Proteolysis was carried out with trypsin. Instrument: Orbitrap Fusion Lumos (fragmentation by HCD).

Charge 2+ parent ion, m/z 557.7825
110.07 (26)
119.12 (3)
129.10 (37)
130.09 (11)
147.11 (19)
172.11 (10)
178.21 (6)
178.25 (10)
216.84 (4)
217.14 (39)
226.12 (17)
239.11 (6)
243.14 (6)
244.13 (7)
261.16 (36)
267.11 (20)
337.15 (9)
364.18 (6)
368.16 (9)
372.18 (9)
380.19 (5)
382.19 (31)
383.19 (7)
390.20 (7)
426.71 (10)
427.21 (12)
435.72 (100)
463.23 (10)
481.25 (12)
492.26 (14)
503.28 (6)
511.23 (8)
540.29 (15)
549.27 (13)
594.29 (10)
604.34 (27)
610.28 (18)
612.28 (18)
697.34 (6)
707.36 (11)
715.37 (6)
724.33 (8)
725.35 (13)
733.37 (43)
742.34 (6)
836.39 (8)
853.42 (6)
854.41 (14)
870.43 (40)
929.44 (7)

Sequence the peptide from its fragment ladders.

Given a precursor m/z of 557.7825 and a charge of 2+, the neutral mass equals 1113.550 Da.

We read the y series from the C-terminus, starting from water plus a proton (19.018):
y1 147.11: +128.09 = K
y2 261.16: +114.05 = N
y3 390.20: +129.04 = E
y5 604.34: +214.14 = maybe L/I + T; order not shown
y6 733.37: +129.03 = E
y7 870.43: +137.06 = H
Step from the final y ion to the whole peptide (MH+): 244.13 = maybe F + P, or L/I + M; order not shown

b series | from N-terminus | start H+ (1.007):
b? 382.19: +381.18 = an open gap
b? 511.23: +129.04 = E
b? 612.28: +101.05 = T
b? 854.41: +242.13 = maybe E + L/I, or K + N; order not shown
From the last b ion to the whole peptide (MH+, less water): 242.14 = maybe E + L/I, or K + N; order not shown

b 612.28 plus y 390.20 differs from the neutral mass plus two protons by 113.09 = L/I

Putting the steps together: [gap 244.13]HETLENK. This is not a full sequence. Leu and Ile weigh the same, so both are written L.

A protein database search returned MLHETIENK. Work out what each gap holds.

- ML: calculated 244.125, observed 244.13
The peptide's calculated mass is 1113.549 Da.

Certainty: confident
Assigned peaks: imm H at 110.07, y1-H2O at 129.10, y1-NH3 at 130.09, y1 at 147.11, a2 at 217.14, internal-HE-CO at 239.11, y4-H2O^2 at 243.14, y2-NH3 at 244.13, y2 at 261.16, internal-HE at 267.11, b3 at 382.19, y3 at 390.20, y7-H2O^2 at 426.71, y7-NH3^2 at 427.21, y7^2 at 435.72, y8^2 at 492.26, b4 at 511.23, precursor-NH3^2 at 549.27, y5 at 604.34, b5 at 612.28, y6-H2O at 715.37, y6 at 733.37, b7-H2O at 836.39, b7 at 854.41, y7 at 870.43